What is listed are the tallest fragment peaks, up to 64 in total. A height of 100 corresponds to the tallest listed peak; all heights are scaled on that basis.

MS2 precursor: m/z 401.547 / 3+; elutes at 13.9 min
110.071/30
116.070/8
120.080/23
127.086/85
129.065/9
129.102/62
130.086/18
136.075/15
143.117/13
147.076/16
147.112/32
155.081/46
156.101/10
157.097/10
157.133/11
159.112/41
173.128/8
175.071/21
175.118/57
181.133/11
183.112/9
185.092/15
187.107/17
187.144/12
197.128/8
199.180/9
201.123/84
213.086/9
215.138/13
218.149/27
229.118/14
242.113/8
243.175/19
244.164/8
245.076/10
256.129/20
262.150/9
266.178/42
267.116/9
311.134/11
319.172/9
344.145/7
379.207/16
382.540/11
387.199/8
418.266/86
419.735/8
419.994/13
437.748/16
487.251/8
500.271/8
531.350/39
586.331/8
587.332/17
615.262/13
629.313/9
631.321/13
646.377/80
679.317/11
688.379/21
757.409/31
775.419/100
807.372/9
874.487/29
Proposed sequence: GPSSVEDIK[Lactyl]AK (confidence 75%); alternatively something unlisted (confidence 25%)
Peaks accounted for: {"y6": 775.42, "y3": 418.27, "a2": 127.09, "y2-NH3": 201.12, "y5": 646.38, "y1-H2O": 129.10, "b2": 155.08, "y4++": 266.18, "internal-SV-CO": 159.11, "y4": 531.35, "y1": 147.11, "y6-H2O": 757.41, "y7": 874.49, "y2": 218.15, "internal-SS": 175.07, "y1-NH3": 130.09, "internal-SV": 187.11, "y7++": 437.75, "y6-H2O++": 379.21, "internal-SS-CO": 147.08, "internal-PS": 185.09, "internal-VE": 229.12, "internal-PSSVED": 615.26, "b4-H2O": 311.13, "y10+++": 382.54, "internal-ED": 245.08, "internal-PS-CO": 157.10, "b3": 242.11, "internal-DIK[Lactyl]A": 500.27, "internal-VED": 344.15}

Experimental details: Sample organism: Homo sapiens. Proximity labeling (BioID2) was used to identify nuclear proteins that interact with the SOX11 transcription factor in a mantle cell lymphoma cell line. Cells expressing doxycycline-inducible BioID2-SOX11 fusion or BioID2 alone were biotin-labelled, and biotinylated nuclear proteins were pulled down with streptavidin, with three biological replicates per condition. Experimental condition: strain: JVM2; material: nuclear protein extract; genotype: BioID2-SOX11 fusion; treatment: doxycycline 0.1 ug/mL and biotin 50 uM; time: 24 h; extract: streptavidin pull-down of biotinylated proteins. The enzyme used for digestion was trypsin. MS2 spectra: HCD, acquired on Orbitrap Fusion Lumos.